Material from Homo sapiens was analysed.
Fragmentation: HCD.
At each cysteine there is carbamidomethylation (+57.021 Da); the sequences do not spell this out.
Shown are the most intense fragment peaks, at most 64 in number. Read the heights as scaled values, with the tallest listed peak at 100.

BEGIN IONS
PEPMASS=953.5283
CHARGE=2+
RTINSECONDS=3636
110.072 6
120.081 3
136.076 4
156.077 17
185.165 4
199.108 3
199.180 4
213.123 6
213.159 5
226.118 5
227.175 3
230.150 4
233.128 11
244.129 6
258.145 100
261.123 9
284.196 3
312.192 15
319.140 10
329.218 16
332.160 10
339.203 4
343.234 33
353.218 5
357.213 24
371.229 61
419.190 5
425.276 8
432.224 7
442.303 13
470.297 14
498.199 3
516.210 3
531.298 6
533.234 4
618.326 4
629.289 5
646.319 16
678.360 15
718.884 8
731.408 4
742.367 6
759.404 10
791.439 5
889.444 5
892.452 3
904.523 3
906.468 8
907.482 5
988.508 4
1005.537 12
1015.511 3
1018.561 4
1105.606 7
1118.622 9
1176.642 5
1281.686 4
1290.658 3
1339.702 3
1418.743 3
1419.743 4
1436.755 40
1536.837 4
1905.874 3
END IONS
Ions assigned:
  156.077 y_1
  319.140 y_2
  432.224 y_3
  678.360 y_5
  791.439 y_6
  904.523 y_7
  1105.606 y_9
  1176.642 y_10
  1339.702 y_11
  1436.755 y_12
  718.884 y_12^2
  258.145 b_3
  371.229 b_4
  470.297 b_5
  1418.743 y_12-H2O
  759.404 y_13-H2O^2
  353.218 b_4-H2O
  230.150 a_3
  343.234 a_4
  442.303 a_5
  185.165 internal-IV-CO
  199.180 internal-LI-CO
  213.159 internal-IV
  227.175 internal-LI
  233.128 internal-PY-CO
  261.123 internal-PY
  284.196 internal-GLI
  332.160 internal-PYA
  419.190 internal-PYAS
  533.234 internal-PYASN
  646.319 internal-PYASNL
  110.072 imm H
  120.081 imm F
  136.076 imm Y
  1419.743 y_12-H2O iso1
Peptide: SGLIVPYASNLIFVLYH [99%]
PTMs: none; Monoisotopic mass: 1905.0400 Da; Precursor error: +1.1 ppm; Matched intensity: 71%; Backbone bonds with an ion: 12 of 16; Source protein: Multiple inositol polyphosphate phosphatase 1 (MINPP1, Q9UNW1); Species: Homo sapiens; Stretches of unproven order: S1-L3, S9-N10, F13-V14